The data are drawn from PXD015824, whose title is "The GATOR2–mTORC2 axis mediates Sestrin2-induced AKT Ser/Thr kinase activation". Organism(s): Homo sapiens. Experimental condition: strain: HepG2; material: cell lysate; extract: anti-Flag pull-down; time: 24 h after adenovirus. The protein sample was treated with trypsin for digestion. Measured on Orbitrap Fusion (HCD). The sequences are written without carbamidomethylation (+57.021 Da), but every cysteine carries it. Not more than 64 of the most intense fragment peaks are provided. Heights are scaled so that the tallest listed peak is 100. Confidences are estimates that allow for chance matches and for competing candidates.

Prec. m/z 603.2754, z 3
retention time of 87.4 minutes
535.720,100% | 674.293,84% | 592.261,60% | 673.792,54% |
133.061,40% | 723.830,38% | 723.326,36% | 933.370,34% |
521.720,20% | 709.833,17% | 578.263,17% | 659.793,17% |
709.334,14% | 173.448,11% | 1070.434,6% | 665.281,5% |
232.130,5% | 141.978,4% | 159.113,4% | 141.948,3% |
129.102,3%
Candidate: DRSDCLGEHLYVMVN
Match confidence: high, 99%
Not ruled out: none
PTMs: only the fixed ones
Monoisotopic mass: 1806.8029 Da
Matched intensity: 81%
Cleavages seen: 7 of 14
Protein match: Methylosome subunit pICln (CLNS1A, P54105)
Residues: 69-83
Cleavage: one end was not made by the enzyme
Interpreted peaks:
133.061: y1
232.130: y2
933.370: b8
1070.434: b9
535.720: b9++
592.261: b10++
673.792: b11++
723.326: b12++
665.281: b11-NH3++
674.293: b11++ isotope
723.830: b12++ isotope